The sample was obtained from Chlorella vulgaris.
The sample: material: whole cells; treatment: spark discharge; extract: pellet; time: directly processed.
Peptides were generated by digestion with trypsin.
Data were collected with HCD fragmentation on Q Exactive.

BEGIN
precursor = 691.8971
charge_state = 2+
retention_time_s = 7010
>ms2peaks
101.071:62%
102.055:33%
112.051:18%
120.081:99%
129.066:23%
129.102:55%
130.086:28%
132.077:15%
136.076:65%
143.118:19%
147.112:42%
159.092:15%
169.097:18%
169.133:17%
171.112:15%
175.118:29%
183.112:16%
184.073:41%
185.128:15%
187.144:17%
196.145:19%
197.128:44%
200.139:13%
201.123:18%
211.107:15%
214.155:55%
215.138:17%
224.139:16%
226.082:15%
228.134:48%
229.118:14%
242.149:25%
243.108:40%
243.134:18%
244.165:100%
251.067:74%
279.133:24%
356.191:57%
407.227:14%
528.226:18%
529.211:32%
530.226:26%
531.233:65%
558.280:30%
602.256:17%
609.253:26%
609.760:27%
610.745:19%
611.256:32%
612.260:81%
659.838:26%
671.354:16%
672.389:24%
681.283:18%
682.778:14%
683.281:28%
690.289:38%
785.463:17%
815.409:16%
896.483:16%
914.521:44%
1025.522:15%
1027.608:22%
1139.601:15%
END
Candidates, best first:
- INQIEISDLLPK	confident
Chemical formula: C62H107N15O20
Monoisotopic mass: 1381.7817 Da
Explained intensity: 29%
Cleavages seen: 7 of 11
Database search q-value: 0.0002
Source protein: 4a-hydroxytetrahydrobiopterin dehydratase (D9Q98_002153, A0A9D4Z0E5)
Precursor neutral mass: 1381.780 Da
Matched peaks: y1 147.112, y2 244.165, y6 672.389, y7 785.463, y8 914.521, y9 1027.608, b2 228.134, b3 356.191, y1-H2O 129.102, y1-NH3 130.086, b2-NH3 211.107, a2 200.139, immonium Q 101.071, immonium E 102.055